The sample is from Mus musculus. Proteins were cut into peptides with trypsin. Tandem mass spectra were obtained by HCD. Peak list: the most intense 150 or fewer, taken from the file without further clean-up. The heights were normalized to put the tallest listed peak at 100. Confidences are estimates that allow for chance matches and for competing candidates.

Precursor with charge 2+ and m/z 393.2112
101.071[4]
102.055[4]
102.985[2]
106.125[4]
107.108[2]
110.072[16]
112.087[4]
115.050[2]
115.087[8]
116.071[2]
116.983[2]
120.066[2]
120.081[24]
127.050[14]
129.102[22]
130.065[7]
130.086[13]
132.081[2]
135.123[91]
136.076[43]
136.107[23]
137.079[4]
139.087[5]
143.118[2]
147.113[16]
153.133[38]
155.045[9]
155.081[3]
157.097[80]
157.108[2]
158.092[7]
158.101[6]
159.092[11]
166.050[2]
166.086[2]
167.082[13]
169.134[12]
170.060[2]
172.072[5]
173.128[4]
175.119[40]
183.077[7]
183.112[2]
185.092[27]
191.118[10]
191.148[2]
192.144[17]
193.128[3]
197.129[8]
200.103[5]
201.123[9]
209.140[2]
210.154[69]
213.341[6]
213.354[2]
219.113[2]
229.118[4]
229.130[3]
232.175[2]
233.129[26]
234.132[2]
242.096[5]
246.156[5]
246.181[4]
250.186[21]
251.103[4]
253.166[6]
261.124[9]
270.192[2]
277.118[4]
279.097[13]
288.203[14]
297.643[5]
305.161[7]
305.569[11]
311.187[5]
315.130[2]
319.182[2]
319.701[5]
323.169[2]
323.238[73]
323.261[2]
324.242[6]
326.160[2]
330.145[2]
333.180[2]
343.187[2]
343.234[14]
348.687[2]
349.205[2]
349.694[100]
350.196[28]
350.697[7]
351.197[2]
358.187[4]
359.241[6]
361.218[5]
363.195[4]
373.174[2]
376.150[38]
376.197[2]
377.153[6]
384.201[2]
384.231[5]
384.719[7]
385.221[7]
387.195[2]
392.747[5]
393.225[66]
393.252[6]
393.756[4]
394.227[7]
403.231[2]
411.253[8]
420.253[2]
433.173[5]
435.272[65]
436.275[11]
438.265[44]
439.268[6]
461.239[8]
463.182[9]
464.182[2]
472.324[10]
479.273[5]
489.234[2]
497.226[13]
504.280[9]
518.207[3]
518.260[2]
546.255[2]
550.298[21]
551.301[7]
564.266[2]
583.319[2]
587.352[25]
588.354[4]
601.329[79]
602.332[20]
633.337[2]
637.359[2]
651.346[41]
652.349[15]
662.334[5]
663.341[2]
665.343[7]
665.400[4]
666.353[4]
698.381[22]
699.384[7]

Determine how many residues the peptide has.
Peptide length = 7 residues.

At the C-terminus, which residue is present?
K, that is, lysine.

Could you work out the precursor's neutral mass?
From (m/z − 1.00728) × 2 we get 784.408 Da.

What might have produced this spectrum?
1. SPYDIGK(+6.02)	0.99

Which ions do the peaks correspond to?
153.133 y1
210.154 y2
323.238 y3
438.265 y4
601.329 y5
698.381 y6
349.694 y6++
185.092 b2
463.182 b4
135.123 y1-H2O
136.107 y1-NH3
192.144 y2-H2O
193.128 y2-NH3
420.253 y4-H2O
583.319 y5-H2O
167.082 b2-H2O
330.145 b3-H2O
157.097 a2
384.201 precursor-H2O++
201.123 internal DI-CO
229.118 internal DI
233.129 internal PY-CO
251.103 internal YD-CO
261.124 internal PY
279.097 internal YD
376.150 internal PYD
489.234 internal PYDI
546.255 internal PYDIG
136.076 imm Y
137.079 imm Y 13C
158.101 a2 13C
234.132 internal PY-CO 13C
324.242 y3 13C
350.196 y6++ 13C
350.697 y6++ 13C2
351.197 y6++ 13C3
377.153 internal PYD 13C
439.268 y4 13C
464.182 b4 13C
602.332 y5 13C
699.384 y6 13C